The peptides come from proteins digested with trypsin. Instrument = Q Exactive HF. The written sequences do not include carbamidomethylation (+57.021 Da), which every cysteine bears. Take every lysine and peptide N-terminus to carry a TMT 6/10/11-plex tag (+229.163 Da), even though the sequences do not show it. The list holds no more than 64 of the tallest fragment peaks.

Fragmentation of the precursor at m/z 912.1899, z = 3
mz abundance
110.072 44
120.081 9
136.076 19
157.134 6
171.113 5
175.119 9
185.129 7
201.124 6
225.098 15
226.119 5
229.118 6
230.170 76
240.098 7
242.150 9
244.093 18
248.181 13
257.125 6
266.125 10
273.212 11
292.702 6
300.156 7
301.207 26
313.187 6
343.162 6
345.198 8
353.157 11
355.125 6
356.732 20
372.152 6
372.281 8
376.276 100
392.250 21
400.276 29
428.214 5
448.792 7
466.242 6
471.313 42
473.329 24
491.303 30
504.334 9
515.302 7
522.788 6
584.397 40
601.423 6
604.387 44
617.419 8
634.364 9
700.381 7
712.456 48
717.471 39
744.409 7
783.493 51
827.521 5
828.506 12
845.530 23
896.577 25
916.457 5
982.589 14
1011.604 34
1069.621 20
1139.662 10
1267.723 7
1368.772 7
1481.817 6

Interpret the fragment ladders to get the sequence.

Precursor at m/z 912.1899 and 3+, hence neutral mass 2733.548 Da.

y series (read from the C-terminus; start 19.018, water plus a proton):
y1 376.276: +357.258 = K(+229.16)
y2 491.303: +115.027 = D
y3 604.387: +113.084 = L/I
y4 717.471: +113.084 = L/I
y5 845.530: +128.059 = Q
y6 982.589: +137.059 = H
y7 1069.621: +87.032 = S
y? 1368.772: +299.151 = a gap, perhaps L/I + W
Subtract the last y ion from the whole peptide (MH+): 1365.78 = a gap, not read here

Take a proton (1.007) as the start and read the b series from the N-terminus:
b1 301.207: +300.200 = A with the terminal +229.16
b2 400.276: +99.069 = V
b3 471.313: +71.037 = A
b4 584.397: +113.084 = L/I
b5 712.456: +128.059 = Q
b6 783.493: +71.037 = A
b7 896.577: +113.084 = L/I
b8 1011.604: +115.027 = D
b9 1139.662: +128.058 = Q
b10 1267.723: +128.061 = Q
b12 1481.817: +214.094 = a gap, perhaps D + V

The complement of y 1368.772 lies 99.07 from b 1267.723: V
The complement of y 1368.772 lies 115.03 from b 1481.817: D
The complement of y 1069.621 lies 184.12 from b 1481.817: a gap, perhaps A + L/I

That gives AVALQALDQQVD[184.12]SHQLLDK; these steps do not settle the rest. I and L are not distinguished.

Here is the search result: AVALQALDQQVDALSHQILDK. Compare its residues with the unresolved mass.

184.12 = AL (calculated 184.121)
Its calculated mass is 2733.543 Da, and the precursor gives 2733.548.

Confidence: high
Identified fragments: 376.28 y1 | 230.17 cleaved tag | 783.49 b6 | 712.46 b5 | 110.07 H immonium | 604.39 y3 | 471.31 b3 | 584.40 b4 | 717.47 y4 | 1011.60 b8 | 491.30 y2 | 400.28 b2 | 301.21 b1 | 896.58 b7 | 845.53 y5 | 1069.62 y7 | 244.09 int. DQ | 225.10 int. SH | 982.59 y6 | 828.51 y5-NH3 | 353.16 int. SHQ | 273.21 a1 | 266.13 int. HQ | 1139.66 b9 | 242.15 int. LQ | 372.28 a2 | 1267.72 b10 | 300.16 int. ALD | 1368.77 y10 | 185.13 int. AL | 313.19 int. ALQ | 372.15 int. DQQ | 257.13 int. QQ | 229.12 int. LD | 1481.82 b12 | 201.12 int. LS | 466.24 int. LSHQ | 157.13 int. AL-CO | 343.16 int. QVD | 827.52 y5-H2O | 428.21 int. QALD | 171.11 int. VA